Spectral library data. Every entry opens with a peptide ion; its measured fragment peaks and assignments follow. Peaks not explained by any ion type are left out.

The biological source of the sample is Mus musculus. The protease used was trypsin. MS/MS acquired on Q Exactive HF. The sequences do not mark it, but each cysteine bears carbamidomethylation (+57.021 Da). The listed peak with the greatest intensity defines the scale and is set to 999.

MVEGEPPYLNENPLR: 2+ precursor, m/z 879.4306
102.055,24 imm. E
104.053,41 imm. M
136.076,77 imm. Y
169.061,35 int EG-H2O
175.119,108 y1+
187.071,38 int EG
201.123,36 int VE-CO
203.121,179 a2+
211.144,21 int PL
229.119,45 int VE
231.117,75 b2+
244.095,13 int NE
298.103,36 int EGE-H2O
316.114,46 int EGE
360.157,14 b3+
385.255,41 y3+
499.298,72 y4+
628.343,36 y5+
714.346,15 int PPYLNE
742.394,77 y6+
855.467,144 y7+
1018.541,93 y8+
1115.589,296 y9+
1195.612,54 y10-NH3+
1212.638,999 y10+
Match confidence: 99%

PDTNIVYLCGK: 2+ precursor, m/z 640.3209
129.102,895 y1-H2O+
130.086,191 y1-NH3+
133.043,167 imm. C(cam)
136.076,515 imm. Y
147.113,262 y1+
185.092,445 a2+
204.134,373 y2+
213.087,662 b2+
296.124,125 b3-H2O+
314.135,206 b3+
329.182,122 int TNI
331.127,82 int DTN
347.138,119 y3-NH3+
364.165,999 y3+
376.224,141 int IVY
410.169,140 b4-H2O+
411.153,156 b4-NH3+
428.178,265 b4+
477.250,502 y4+
513.268,198 a5+
541.262,116 b5+
739.380,401 y6+
Match confidence: 99%

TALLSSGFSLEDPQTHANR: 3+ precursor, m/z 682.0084
110.072,12 imm. H
120.081,129 imm. F
145.097,200 a2+
173.092,323 b2+
173.128,63 int LS-CO
175.072,15 int SS
175.119,36 y1+
199.181,71 int LL-CO
201.124,83 int LS
214.082,45 int SSG-H2O
226.119,17 int PQ
227.176,28 int LL
232.093,15 int SSG
235.110,13 int FS
268.167,15 b3-H2O+
274.120,25 int SGF-H2O
286.177,145 b3+
289.163,34 y2+
292.129,39 int SGF
360.199,68 y3+
379.159,17 int SSGF
497.257,98 y4+
534.251,11 y9++
598.308,91 y5+
649.308,22 int PQTHAN
726.365,26 y6+
806.397,70 y7-NH3+
823.417,999 y7+
920.433,11 y8-H2O+
938.446,112 y8+
1067.487,115 y9+
1180.565,42 y10+
Match confidence: 99%

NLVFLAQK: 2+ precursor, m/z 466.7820
101.071,72 imm. Q
120.081,404 imm. F
129.102,231 y1-H2O+
130.087,107 y1-NH3+
147.113,185 y1+
157.134,44 int LA-CO
185.128,69 int LA
185.165,102 int LV-CO
200.139,999 a2+
213.160,49 int LV
219.150,123 int VF-CO
228.135,200 b2+
233.165,142 int FL-CO
247.144,245 int VF
257.161,174 y2-H2O+
258.144,244 y2-NH3+
261.159,177 int FL
275.172,91 y2+
310.177,48 b3-NH3+
313.188,41 int LAQ
327.203,102 b3+
332.198,79 int FLA
346.208,281 y3+
360.228,128 int LVF
459.292,150 y4+
606.363,267 y5+
705.433,169 y6+
Match confidence: 99%